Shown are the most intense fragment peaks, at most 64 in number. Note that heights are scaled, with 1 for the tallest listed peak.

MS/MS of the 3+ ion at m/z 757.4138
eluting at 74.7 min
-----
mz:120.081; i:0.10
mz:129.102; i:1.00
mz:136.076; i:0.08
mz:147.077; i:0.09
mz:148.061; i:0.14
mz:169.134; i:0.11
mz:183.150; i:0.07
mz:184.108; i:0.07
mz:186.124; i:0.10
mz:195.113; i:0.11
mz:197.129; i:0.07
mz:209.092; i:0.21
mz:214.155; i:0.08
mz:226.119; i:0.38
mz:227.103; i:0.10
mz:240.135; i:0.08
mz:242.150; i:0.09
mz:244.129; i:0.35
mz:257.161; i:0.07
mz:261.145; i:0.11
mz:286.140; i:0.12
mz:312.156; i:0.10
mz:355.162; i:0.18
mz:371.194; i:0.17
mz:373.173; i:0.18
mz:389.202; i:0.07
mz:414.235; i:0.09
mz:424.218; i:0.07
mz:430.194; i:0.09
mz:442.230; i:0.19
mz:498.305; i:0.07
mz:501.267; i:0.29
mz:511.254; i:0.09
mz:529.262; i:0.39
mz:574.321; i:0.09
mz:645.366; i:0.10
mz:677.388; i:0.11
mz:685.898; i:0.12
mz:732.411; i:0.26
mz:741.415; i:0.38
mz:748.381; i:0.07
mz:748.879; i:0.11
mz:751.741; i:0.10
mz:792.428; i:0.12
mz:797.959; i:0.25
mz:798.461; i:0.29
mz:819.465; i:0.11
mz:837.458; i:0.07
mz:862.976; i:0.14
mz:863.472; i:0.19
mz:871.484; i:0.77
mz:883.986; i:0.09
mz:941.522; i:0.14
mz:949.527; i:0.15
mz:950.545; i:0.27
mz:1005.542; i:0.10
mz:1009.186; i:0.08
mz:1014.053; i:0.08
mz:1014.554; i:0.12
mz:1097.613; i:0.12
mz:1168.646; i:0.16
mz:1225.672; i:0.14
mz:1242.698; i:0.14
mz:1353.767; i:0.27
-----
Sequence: DKEGVPVDQQRLIFAGKQLE - 0.99
Modified residues: none
Chemical formula: C100H164N28O32
Monoisotopic mass: 2269.2066 Da
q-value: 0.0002
Neutral mass: 2269.220 Da
Order taken from the database: D1-K2, P6-I13, G16-K17
Identified fragments:
-----
mz:120.081; i:0.10; id:Imm-F
mz:129.102; i:1.00; id:unknown
mz:136.076; i:0.08; id:unknown
mz:147.077; i:0.09; id:unknown
mz:148.061; i:0.14; id:y1
mz:169.134; i:0.11; id:unknown
mz:183.150; i:0.07; id:unknown
mz:184.108; i:0.07; id:unknown
mz:186.124; i:0.10; id:unknown
mz:195.113; i:0.11; id:unknown
mz:197.129; i:0.07; id:unknown
mz:209.092; i:0.21; id:unknown
mz:214.155; i:0.08; id:unknown
mz:226.119; i:0.38; id:b2-H2O
mz:227.103; i:0.10; id:b2-NH3
mz:240.135; i:0.08; id:unknown
mz:242.150; i:0.09; id:unknown
mz:244.129; i:0.35; id:b2
mz:257.161; i:0.07; id:internal AGK
mz:261.145; i:0.11; id:y2
mz:286.140; i:0.12; id:internal EGV
mz:312.156; i:0.10; id:internal PVD
mz:355.162; i:0.18; id:b3-H2O
mz:371.194; i:0.17; id:y3-H2O
mz:373.173; i:0.18; id:b3
mz:389.202; i:0.07; id:y3
mz:414.235; i:0.09; id:internal KEGV
mz:424.218; i:0.07; id:unknown
mz:430.194; i:0.09; id:b4
mz:442.230; i:0.19; id:unknown
mz:498.305; i:0.07; id:unknown
mz:501.267; i:0.29; id:a5
mz:511.254; i:0.09; id:b5-H2O
mz:529.262; i:0.39; id:b5
mz:574.321; i:0.09; id:y5
mz:645.366; i:0.10; id:y6
mz:677.388; i:0.11; id:unknown
mz:685.898; i:0.12; id:unknown
mz:732.411; i:0.26; id:unknown
mz:741.415; i:0.38; id:unknown
mz:748.381; i:0.07; id:unknown
mz:748.879; i:0.11; id:unknown
mz:751.741; i:0.10; id:precursor-NH3+++
mz:792.428; i:0.12; id:y7
mz:797.959; i:0.25; id:unknown
mz:798.461; i:0.29; id:unknown
mz:819.465; i:0.11; id:unknown
mz:837.458; i:0.07; id:unknown
mz:862.976; i:0.14; id:y15-NH3++
mz:863.472; i:0.19; id:y15-NH3++ 13C
mz:871.484; i:0.77; id:y15++
mz:883.986; i:0.09; id:unknown
mz:941.522; i:0.14; id:b17++
mz:949.527; i:0.15; id:y17++
mz:950.545; i:0.27; id:unknown
mz:1005.542; i:0.10; id:b18++
mz:1009.186; i:0.08; id:unknown
mz:1014.053; i:0.08; id:y18++
mz:1014.554; i:0.12; id:y18++ 13C
mz:1097.613; i:0.12; id:unknown
mz:1168.646; i:0.16; id:unknown
mz:1225.672; i:0.14; id:unknown
mz:1242.698; i:0.14; id:unknown
mz:1353.767; i:0.27; id:unknown
-----

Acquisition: Digestion enzyme: Asp-N. Measured on Orbitrap Exploris 480 (HCD).